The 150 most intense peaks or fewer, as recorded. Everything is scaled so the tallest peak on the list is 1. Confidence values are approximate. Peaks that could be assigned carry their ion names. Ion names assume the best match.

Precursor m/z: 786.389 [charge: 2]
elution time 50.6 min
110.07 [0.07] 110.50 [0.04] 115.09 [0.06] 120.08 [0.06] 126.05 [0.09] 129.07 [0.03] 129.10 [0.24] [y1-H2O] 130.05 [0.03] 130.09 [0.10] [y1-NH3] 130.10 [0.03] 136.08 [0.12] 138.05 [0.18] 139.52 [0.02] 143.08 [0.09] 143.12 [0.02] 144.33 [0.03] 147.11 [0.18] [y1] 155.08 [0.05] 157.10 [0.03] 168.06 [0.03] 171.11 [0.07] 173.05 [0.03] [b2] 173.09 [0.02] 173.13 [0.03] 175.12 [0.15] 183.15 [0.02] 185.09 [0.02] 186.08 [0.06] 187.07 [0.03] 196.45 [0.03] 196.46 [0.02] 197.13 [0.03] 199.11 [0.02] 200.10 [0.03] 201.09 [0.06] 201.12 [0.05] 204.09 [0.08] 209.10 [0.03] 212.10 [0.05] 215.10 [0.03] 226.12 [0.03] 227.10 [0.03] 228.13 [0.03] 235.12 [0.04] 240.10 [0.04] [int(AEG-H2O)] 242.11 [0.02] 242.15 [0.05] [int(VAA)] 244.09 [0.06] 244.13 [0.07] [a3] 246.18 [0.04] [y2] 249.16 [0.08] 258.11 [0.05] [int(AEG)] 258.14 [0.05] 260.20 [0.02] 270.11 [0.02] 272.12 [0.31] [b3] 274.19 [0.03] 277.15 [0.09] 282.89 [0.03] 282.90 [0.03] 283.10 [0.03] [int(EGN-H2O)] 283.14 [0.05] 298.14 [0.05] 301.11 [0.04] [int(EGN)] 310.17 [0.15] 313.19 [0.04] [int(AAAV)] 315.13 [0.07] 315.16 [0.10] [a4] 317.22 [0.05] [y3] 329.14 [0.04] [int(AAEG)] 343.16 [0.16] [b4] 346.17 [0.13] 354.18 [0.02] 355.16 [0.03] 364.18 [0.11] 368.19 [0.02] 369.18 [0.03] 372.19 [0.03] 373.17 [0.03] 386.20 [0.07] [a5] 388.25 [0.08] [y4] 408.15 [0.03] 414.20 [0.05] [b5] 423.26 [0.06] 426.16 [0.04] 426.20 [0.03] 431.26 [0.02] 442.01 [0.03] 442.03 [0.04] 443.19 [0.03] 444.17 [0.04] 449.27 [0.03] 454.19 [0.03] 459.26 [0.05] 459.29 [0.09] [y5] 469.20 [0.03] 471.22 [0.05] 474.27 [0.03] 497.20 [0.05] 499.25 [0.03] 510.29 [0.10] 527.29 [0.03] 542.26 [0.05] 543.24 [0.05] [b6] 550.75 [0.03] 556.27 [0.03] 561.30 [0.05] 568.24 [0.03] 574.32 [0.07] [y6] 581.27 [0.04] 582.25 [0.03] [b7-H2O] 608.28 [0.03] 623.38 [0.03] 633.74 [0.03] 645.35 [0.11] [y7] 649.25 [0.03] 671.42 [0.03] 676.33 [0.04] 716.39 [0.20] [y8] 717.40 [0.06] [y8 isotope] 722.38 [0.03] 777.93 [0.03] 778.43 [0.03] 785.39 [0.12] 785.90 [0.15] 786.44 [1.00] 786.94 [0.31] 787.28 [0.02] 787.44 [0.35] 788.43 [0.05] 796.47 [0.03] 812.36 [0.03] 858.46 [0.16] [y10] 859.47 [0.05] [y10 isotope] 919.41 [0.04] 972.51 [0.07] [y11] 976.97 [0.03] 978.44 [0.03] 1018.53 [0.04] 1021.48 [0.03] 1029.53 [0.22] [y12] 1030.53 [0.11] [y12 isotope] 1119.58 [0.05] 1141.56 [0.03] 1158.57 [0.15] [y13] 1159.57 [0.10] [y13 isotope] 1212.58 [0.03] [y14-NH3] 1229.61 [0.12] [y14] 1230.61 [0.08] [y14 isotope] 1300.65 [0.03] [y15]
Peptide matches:
1. GDVAAEGNAAAADAAAVK	confident, 99%
Explained intensity: 34%
Bond coverage: 15 of 17
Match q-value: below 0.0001
Taxon: Sparus aurata
Precursor neutral mass: 1570.763 Da
Stretches of unproven order: G1-D2

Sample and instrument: The sample was sourced from Sparus aurata. Recorded for this sample: material: skin mucus; treatment: hypoxia. The proteins were cleaved with trypsin. The mass spectrometer was Q Exactive.